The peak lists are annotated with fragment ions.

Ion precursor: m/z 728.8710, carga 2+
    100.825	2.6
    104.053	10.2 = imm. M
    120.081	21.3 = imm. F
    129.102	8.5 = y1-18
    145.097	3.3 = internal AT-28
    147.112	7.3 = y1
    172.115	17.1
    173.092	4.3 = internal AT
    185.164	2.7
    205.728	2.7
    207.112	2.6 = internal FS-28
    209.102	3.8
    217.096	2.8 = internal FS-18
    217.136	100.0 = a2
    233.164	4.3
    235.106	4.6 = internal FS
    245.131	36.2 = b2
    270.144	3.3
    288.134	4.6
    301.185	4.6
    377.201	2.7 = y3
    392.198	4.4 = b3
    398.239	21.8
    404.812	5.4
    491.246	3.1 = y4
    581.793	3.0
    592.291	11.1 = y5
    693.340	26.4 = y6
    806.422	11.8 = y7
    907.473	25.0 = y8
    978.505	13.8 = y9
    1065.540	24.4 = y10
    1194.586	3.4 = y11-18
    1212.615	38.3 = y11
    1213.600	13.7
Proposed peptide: MIFSATLTTNTEK (almost certain, 99%)
Mods: none | Elemental formula: C63H105N15O22S | Calculated monoisotopic mass: 1455.7279 Da | Precursor mass error: -0.3 ppm | Share of listed intensity explained: 80% | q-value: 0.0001 | Protein: ATP-dependent RNA helicase DBP6 (DBP6, P53734)

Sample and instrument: This one is from Saccharomyces cerevisiae. Sample conditions: strain: BY4741; material: cells; genotype: NAT3-protein A tagged; treatment: bait Nat3p (NatB); extract: IgG affinity purification of translating ribosomes (sel-TRAP). The sample was digested using trypsin. Note that the data were acquired on Q Exactive with HCD fragmentation.